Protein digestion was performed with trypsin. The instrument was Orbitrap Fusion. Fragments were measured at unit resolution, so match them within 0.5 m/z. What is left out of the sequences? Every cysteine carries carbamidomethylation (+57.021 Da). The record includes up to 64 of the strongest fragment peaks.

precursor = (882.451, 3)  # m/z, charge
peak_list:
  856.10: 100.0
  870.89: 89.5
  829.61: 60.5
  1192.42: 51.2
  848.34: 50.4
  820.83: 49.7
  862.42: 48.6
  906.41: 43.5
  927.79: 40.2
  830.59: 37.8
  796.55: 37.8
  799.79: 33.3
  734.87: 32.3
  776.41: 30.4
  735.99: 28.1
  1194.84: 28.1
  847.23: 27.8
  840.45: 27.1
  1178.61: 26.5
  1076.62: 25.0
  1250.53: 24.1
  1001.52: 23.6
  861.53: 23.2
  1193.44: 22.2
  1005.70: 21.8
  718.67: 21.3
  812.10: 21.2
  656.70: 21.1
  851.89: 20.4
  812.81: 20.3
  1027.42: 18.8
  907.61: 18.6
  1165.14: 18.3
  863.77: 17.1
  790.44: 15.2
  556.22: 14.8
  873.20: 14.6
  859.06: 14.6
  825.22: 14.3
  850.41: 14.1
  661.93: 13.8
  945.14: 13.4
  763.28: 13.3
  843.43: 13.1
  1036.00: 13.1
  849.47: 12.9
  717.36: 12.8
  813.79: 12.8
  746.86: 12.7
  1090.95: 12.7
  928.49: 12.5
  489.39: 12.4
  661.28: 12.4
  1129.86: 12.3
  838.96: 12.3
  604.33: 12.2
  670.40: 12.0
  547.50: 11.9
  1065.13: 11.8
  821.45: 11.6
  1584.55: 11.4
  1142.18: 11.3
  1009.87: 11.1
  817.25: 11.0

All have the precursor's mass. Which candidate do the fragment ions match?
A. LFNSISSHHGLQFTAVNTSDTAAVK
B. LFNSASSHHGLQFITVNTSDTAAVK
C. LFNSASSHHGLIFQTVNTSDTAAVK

Choose A, LFNSISSHHGLQFTAVNTSDTAAVK. Counting the matched b and y ions gives 17 for A, 11 for B and 11 for C.

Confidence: 0.99
Annotation: 870.89: b16^2 | 820.83: b15^2 | 906.41: y9 | 927.79: b17^2 | 734.87: b13^2 | 776.41: b14-H2O^2 | 1076.62: y11 | 1250.53: b24^2 | 861.53: b16-H2O^2 | 812.10: y16^2 or b15-H2O^2 | 907.61: y9 isotope | 1165.14: b22^2 | 1036.00: y20^2 | 489.39: y5 | 661.28: b12^2 | 1129.86: b21^2 | 604.33: y6